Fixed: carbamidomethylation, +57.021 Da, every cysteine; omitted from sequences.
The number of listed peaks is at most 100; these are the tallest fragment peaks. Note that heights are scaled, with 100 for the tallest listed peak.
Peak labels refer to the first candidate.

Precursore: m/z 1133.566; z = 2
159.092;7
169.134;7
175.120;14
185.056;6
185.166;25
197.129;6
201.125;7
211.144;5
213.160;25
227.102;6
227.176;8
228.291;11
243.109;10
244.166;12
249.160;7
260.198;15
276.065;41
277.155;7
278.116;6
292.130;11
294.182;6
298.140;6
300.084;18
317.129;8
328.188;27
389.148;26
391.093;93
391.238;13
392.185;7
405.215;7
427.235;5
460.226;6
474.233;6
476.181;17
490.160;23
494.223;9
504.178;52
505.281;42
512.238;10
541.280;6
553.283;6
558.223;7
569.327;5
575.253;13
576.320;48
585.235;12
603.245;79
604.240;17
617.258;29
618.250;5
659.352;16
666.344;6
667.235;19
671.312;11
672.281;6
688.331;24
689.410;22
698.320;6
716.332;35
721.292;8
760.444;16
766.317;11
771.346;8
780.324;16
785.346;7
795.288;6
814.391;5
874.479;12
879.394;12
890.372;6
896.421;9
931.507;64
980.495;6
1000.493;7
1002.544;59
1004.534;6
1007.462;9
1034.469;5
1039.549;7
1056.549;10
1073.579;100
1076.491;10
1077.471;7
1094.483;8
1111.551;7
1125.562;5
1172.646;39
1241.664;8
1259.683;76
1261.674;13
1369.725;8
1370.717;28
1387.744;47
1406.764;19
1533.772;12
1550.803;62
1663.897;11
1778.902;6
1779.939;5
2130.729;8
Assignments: y2 = 260.20, y3 = 391.24, y4 = 505.28, y5 = 576.32, y6 = 689.41, y7 = 760.44, y8 = 874.48, y9 = 931.51, y10 = 1002.54, y11 = 1073.58, y12 = 1172.65, y13 = 1259.68, y14 = 1387.74, y15 = 1550.80, y16 = 1663.90, y17 = 1778.90, b2 = 213.16, b3 = 328.19, b5 = 603.25, b6 = 716.33, b7 = 879.39, b8 = 1007.46, b9 = 1094.48, y11-NH3 = 1056.55, y13-H2O = 1241.66, y14-H2O = 1369.73, y14-NH3 = 1370.72, y15-NH3 = 1533.77, b5-H2O = 585.24, b6-H2O = 698.32, b9-H2O = 1076.49, b9-NH3 = 1077.47, a2 = 185.17, a5 = 575.25, a6 = 688.33, internal-AGN = 243.11, internal-IY-CO = 249.16, internal-DC = 276.07, internal-IY = 277.16, internal-YQ = 292.13, internal-ANM = 317.13, internal-CDI = 389.15, internal-DCD = 391.09, internal-DIY = 392.19, internal-IYQ = 405.22, internal-VDCD = 490.16, internal-DCDI = 504.18
Possible identities:
1) LVDCDIYQSVAAGNALANMLK | high, 99%
Molecular formula: C97H160N26O32S2 | Bond coverage: 18 of 20 | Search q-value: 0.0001 | Precursor neutral mass: 2265.117 Da

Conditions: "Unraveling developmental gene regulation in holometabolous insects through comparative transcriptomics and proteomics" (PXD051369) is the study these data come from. The specimen is from Bombyx mori. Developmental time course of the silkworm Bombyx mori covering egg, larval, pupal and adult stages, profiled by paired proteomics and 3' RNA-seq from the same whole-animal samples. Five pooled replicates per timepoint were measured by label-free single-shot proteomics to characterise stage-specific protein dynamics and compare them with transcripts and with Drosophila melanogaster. Recorded for this sample: material: whole animal; time: egg, freshly laid (white); stage: egg. enzyme=trypsin. Peptides were fragmented with HCD and the spectra were recorded on Orbitrap Exploris 480.